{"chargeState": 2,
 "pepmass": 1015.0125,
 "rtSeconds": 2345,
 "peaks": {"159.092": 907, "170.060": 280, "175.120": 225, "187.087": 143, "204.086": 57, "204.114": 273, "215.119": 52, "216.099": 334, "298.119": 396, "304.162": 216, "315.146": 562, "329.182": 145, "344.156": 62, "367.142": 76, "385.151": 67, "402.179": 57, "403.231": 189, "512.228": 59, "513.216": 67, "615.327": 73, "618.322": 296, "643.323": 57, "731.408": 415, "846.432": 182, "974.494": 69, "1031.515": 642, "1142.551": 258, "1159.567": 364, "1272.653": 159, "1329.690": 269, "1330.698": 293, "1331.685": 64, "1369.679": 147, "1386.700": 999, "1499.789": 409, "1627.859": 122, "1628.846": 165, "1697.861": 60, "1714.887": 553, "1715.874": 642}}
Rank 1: WQSQLGGLQGQDLSQVER (prob. 0.99)
Molecular formula: C86H137N27O30
Theoretical neutral mass: 2028.0025 Da
Precursor mass error: +3.9 ppm
Share of listed intensity explained: 83%
Backbone bonds with an ion: 15 of 17
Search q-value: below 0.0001
From protein: Laminin subunit alpha-5 (Lama5, Q61001)
Position in protein: 2662-2679
Taxon: Mus musculus
Observed mass: 2028.010 Da
Explained peaks: 159.092 = imm(W) | 175.120 = y1 | 216.099 = int. QS | 298.119 = b2-NH3 | 304.162 = y2 | 315.146 = b2 | 329.182 = int. SQL | 344.156 = int. QSQ | 385.151 = b3-NH3 | 402.179 = b3 | 403.231 = y3 | 512.228 = b4-H2O | 513.216 = b4-NH3 | 615.327 = a5 | 618.322 = y5 | 643.323 = b5 | 731.408 = y6 | 846.432 = y7 | 974.494 = y8 | 1031.515 = y9 | 1142.551 = y10-NH3 | 1159.567 = y10 | 1272.653 = y11 | 1329.690 = y12 | 1330.698 = y12 iso1 | 1369.679 = y13-NH3 | 1386.700 = y13 | 1499.789 = y14 | 1627.859 = y15 | 1697.861 = y16-NH3 | 1714.887 = y16

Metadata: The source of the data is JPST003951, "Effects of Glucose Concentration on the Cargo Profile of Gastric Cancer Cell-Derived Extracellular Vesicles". This sample is of Mus musculus origin. The sample: strain: GAN-KP gastric cancer cells; material: extracellular vesicles from conditioned medium. The protease here was trypsin. The instrument was Q Exactive.